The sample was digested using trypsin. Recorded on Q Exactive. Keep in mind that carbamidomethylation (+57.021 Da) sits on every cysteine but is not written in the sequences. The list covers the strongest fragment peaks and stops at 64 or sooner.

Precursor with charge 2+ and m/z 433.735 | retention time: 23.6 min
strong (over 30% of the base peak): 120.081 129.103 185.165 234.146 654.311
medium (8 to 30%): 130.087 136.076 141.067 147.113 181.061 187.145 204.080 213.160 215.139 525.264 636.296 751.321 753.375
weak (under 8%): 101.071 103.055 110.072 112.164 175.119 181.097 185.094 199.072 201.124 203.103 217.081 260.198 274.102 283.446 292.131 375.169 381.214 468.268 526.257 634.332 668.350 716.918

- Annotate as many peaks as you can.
  120.081 = immonium F; 129.103 = y(1)-H2O; 130.087 = y(1)-NH3; 147.113 = y(1); 185.165 = a(2); 199.072 = ES-H2O internal; 213.160 = b(2); 217.081 = ES internal; 234.146 = y(2); 274.102 = ESG internal; 292.131 = SGF internal; 381.214 = y(3); 525.264 = y(5); 636.296 = y(6)-H2O; 654.311 = y(6); 753.375 = y(7)

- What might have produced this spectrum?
  IVESGFSK
Certainty: 0.99

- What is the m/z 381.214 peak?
  m/z 381.214 = y(3); the last 3 residues (FSK), charge 1+.

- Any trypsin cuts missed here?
  No missed sites.